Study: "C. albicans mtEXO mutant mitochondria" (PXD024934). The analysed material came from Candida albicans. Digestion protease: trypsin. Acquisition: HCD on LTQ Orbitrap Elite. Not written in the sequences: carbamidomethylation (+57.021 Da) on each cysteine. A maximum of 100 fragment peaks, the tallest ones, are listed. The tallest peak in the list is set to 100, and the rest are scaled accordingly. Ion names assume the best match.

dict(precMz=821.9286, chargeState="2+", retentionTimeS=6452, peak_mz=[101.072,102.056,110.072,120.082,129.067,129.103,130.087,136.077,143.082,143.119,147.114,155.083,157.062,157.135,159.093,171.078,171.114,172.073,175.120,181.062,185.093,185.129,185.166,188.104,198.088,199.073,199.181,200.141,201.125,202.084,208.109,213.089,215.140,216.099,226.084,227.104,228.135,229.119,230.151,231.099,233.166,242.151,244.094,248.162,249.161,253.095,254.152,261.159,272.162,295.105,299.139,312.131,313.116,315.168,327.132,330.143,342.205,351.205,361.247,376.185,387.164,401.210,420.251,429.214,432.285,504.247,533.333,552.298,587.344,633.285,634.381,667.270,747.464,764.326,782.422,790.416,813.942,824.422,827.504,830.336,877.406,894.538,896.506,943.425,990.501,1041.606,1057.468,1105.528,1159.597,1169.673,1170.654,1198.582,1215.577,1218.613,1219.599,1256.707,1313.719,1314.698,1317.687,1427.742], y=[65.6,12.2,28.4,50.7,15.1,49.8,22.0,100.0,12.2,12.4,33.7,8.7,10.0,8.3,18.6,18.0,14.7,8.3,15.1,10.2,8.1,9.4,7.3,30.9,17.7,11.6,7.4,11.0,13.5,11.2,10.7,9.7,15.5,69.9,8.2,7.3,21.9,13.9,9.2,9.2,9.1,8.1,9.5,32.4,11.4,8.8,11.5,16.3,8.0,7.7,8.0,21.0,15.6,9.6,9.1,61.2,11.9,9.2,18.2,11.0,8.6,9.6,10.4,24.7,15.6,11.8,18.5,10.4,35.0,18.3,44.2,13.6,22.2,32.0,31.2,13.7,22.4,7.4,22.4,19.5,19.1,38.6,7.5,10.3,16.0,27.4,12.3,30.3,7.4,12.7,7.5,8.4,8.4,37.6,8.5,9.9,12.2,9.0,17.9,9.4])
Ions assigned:
mz,ion
147.11,y1 +K
248.16,y2 +T
361.25,y3 +L
432.29,y4 +A
533.33,y5 +T
634.38,y6 +T
747.46,y7 +I
894.54,y8 +F
1041.61,y9 +F
1169.67,y10 +Q
1256.71,y11 +S
1313.72,y12 +G
216.10,b2 +NT
330.14,b3 +N
387.16,b4 +G
129.10,y1-H2O
130.09,y1-NH3
230.15,y2-H2O
198.09,b2-H2O
199.07,b2-NH3
312.13,b3-H2O
313.12,b3-NH3
188.10,a2
101.07,imm. Q
120.08,imm. F
Peptide: NTNGSQFFITTALTK
How sure: very strong, 99%
Modified residues: none
Chemical formula: C73H115N19O24
Calculated monoisotopic mass: 1641.8362 Da
Mass error: +3.9 ppm
Share of listed intensity explained: 40%
Backbone bonds with an ion: 13 of 14
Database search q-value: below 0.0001
Observed mass: 1641.843 Da
Residues whose order the peaks leave open: N1-T2